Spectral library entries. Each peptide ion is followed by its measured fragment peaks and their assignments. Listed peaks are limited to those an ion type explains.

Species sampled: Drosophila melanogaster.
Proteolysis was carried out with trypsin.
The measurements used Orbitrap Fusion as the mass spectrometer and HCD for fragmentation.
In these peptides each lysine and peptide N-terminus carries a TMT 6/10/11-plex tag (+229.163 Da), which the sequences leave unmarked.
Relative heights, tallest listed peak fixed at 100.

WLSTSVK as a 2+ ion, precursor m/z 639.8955
<230.170, 100> = whole tag
<376.276, 50> = y1
<388.255, 18> = a1
<416.250, 44> = b1
<475.345, 12> = y2
<501.340, 5> = a2
<529.334, 22> = b2
<562.377, 18> = y3
<616.366, 14> = b3
<630.891, 5> = parent-H2O++
<663.425, 15> = y4
<689.419, 3> = a4
<717.414, 8> = b4
<750.457, 37> = y5
<786.436, 6> = b5-H2O
<804.447, 14> = b5
<863.541, 33> = y6
<885.505, 5> = b6-H2O
<903.515, 8> = b6
Match probability: 99%